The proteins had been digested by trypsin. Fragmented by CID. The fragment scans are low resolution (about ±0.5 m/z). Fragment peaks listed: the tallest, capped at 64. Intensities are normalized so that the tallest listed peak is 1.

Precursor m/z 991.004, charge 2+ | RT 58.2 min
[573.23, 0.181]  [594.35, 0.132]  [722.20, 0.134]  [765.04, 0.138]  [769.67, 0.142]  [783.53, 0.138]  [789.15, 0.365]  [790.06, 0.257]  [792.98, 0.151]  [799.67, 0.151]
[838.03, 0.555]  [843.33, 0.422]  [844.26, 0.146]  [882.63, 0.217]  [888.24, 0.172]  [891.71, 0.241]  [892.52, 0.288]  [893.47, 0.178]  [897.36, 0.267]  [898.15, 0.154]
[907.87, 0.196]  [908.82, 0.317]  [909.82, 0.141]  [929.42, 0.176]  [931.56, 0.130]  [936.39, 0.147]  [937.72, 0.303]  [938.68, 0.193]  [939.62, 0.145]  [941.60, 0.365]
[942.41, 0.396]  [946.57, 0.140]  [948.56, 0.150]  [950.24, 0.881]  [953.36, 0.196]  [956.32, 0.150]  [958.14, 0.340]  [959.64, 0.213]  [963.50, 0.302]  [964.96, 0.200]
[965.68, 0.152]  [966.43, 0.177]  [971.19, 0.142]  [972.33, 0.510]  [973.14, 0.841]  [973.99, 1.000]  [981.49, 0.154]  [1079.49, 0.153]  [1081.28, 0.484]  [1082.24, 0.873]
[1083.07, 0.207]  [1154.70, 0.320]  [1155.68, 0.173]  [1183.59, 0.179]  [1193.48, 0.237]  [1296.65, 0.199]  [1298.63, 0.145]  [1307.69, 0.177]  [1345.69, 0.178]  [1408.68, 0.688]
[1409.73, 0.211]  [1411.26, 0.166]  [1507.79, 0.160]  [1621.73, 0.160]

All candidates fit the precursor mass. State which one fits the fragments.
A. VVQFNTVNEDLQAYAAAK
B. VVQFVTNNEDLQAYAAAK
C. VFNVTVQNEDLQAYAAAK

B, which is VVQFVTNNEDLQAYAAAK. Ion matches (b and y): 9 for A, 12 for B and 7 for C.

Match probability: 99%
Peak identities: y6 (594.35), y7 (722.20), y9 (950.24), y10 (1079.49), y11 (1193.48), y12 (1307.69), y13 (1408.68), y14 (1507.79), y17 2+ (941.60), b5 (573.23), b14 (1621.73), y13 isotope (1409.73)